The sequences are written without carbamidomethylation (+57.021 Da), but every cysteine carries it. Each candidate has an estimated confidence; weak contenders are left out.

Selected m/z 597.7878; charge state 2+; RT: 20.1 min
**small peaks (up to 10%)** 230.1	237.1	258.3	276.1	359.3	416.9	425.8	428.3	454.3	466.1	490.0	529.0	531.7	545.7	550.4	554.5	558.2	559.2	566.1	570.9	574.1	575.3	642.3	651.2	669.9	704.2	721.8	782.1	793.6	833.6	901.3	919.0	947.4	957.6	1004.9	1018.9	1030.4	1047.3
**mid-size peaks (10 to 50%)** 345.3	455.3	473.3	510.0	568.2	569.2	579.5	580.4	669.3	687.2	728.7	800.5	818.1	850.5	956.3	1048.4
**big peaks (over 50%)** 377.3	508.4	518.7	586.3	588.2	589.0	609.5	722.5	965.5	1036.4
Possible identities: {"SAADQLTMTEK": "99%"}
Formula: C48H83N13O20S | Calculated mass: 1193.5598 Da | Share of listed intensity explained: 72% | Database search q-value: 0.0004 | Observed mass: 1193.561 Da | Residues whose order the peaks leave open: none
Peak labels: b3+ (230.1); y2-H2O+ (258.3); y2+ (276.1); b4+ (345.3); y3-H2O+ (359.3); y3+ (377.3); y7++ (425.8); b5-H2O+ (455.3); b5+ (473.3); y4+ (508.4); y9-H2O++ (510.0); y9++ (518.7); y10++ (554.5); b6-H2O+ (568.2); b6+ (586.3); p-H2O++ (589.0); y5+ (609.5); b7-H2O+ (669.3); b7+ (687.2); y6+ (722.5); b8-H2O+ (800.5); y7+ (850.5); y8-H2O+ (947.4); y8+ (965.5); b10-H2O+ (1030.4); y9+ (1036.4); b10+ (1048.4)

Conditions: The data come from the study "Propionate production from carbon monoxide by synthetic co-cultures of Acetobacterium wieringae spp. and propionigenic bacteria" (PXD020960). The study's record names Acetobacterium wieringae and Anaerotignum neopropionicum DSM 3847. Recorded for this sample: strain: Acetobacterium wieringae strain JM + Anaerotignum neopropionicum DSM 3847; material: cell pellet; treatment: carbon monoxide with 20 mM acetate; medium: basal medium with 1 mM formate, 0.1 g/L yeast extract, 20 mM acetate, CO/N2/CO2 (50:30:20) headspace; time: day 15; extract: SDS lysate, in-gel trypsin digest; fraction: gel slice 3. Digest: trypsin. The instrument in this experiment was LTQ Orbitrap; ions were fragmented by CID. Low-resolution MS/MS; allow 0.5 m/z on fragment masses.